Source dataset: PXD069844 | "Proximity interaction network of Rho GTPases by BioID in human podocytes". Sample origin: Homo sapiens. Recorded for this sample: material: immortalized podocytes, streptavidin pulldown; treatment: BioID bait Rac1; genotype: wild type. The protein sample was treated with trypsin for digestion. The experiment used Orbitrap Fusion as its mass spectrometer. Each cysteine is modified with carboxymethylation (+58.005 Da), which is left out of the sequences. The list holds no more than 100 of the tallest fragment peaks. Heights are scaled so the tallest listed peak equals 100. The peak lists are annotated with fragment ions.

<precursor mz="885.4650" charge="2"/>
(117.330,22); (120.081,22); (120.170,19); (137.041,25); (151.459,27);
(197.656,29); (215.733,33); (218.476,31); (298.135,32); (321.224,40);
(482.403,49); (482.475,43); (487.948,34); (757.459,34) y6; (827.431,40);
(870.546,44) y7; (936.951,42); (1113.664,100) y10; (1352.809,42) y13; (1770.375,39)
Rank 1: ACANPAAGSVILLENLR
Estimated confidence: fairly confident, 90%
Calculated mass: 1768.9142 Da | Precursor error: +0.7 ppm | Taxon: Homo sapiens | Measured neutral mass: 1768.915 Da | Stretches of unproven order: A1-N4, P5-A7, G8-V10, L12-R17